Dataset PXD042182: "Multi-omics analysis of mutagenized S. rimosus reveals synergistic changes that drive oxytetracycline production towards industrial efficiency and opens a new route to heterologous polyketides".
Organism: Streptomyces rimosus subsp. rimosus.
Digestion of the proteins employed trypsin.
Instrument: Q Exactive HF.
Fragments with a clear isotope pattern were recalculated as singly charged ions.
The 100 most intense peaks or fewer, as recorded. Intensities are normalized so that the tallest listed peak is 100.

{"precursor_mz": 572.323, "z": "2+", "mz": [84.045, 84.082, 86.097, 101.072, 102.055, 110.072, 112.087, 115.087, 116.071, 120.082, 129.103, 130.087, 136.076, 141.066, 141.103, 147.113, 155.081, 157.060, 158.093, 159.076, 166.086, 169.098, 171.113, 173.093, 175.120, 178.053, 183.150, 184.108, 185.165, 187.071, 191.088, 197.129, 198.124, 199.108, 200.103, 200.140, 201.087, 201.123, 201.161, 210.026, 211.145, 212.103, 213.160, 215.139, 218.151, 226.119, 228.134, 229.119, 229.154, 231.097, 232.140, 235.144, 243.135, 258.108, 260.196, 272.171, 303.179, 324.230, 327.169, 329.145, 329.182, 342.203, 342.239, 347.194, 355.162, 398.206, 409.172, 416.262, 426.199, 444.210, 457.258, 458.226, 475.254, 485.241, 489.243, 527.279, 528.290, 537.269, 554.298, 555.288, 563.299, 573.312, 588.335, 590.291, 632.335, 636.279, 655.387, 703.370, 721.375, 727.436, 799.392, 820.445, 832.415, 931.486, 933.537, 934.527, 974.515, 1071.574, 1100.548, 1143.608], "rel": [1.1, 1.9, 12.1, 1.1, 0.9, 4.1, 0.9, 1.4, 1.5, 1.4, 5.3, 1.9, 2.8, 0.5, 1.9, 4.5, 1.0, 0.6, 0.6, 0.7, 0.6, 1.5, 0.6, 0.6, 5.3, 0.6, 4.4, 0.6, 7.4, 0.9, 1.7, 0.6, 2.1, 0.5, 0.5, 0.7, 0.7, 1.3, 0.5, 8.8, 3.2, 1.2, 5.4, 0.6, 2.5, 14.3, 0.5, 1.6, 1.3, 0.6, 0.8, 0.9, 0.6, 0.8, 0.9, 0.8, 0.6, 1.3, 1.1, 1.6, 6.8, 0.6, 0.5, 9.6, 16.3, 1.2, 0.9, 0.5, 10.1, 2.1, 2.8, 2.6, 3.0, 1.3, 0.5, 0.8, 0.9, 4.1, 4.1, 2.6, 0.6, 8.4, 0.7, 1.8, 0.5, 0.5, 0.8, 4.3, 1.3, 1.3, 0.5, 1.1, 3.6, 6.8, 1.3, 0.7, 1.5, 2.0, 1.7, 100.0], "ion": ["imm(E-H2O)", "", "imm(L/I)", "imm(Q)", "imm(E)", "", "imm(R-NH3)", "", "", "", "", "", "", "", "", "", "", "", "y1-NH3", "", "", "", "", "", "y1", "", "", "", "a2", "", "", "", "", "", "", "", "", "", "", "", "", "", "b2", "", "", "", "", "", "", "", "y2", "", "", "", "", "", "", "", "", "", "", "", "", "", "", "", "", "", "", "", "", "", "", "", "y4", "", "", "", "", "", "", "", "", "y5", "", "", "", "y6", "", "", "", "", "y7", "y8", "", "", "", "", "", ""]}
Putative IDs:
1. VIVELTQEGR | 99%
Formula: C49H86N14O17
Calculated monoisotopic mass: 1142.6295 Da
Explained intensity: 16%
Precursor neutral mass: 1142.631 Da